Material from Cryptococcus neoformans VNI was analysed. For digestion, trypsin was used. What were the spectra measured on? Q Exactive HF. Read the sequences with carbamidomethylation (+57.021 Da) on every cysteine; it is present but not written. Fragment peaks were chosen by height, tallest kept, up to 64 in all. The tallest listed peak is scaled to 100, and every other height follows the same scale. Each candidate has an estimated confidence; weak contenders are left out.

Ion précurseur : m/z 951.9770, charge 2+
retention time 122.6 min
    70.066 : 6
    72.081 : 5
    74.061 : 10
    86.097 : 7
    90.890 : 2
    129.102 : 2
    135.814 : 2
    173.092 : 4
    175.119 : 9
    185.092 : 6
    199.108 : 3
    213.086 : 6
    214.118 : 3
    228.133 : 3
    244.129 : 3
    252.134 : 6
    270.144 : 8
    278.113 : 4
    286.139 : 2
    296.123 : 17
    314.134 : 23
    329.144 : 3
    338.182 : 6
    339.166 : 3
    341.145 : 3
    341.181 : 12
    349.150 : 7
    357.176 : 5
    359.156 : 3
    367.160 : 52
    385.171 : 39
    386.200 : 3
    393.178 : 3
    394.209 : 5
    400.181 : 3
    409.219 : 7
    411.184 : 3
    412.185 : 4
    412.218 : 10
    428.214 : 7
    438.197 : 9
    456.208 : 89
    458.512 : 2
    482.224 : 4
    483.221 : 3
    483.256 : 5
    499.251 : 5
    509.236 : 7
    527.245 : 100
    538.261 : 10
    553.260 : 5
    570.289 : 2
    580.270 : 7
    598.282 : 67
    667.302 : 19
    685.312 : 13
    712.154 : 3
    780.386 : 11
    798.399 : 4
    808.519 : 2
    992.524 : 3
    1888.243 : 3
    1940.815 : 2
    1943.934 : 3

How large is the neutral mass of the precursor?
Result 1901.939 Da; calc: (m/z − 1.00728) × 2.

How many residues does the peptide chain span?
The peptide has 18 residues.

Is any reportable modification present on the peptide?
The answer is no.

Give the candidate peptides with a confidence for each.
DPTAAAASLDPLLEEAYR
Certainty: 0.99

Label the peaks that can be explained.
70.066: imm P, 74.061: imm T, 86.097: imm L/I, 173.092: internal-TA, 175.119: y1, 185.092: a2, 199.108: internal-PT, 213.086: b2, 214.118: internal-AAA, 244.129: internal-TAA, 252.134: internal-PTA-H2O, 270.144: internal-PTA, 286.139: a3, 296.123: b3-H2O, 314.134: b3, 338.182: y2, 341.181: internal-PTAA, 357.176: a4, 367.160: b4-H2O, 385.171: b4, 409.219: y3, 412.218: internal-PTAAA, 428.214: a5, 438.197: b5-H2O, 456.208: b5, 483.256: internal-PTAAAA, 499.251: a6, 509.236: b6-H2O, 527.245: b6, 538.261: y4, 570.289: a7, 580.270: b7-H2O, 598.282: b7, 667.302: y5, 685.312: b8, 780.386: y6, 798.399: b9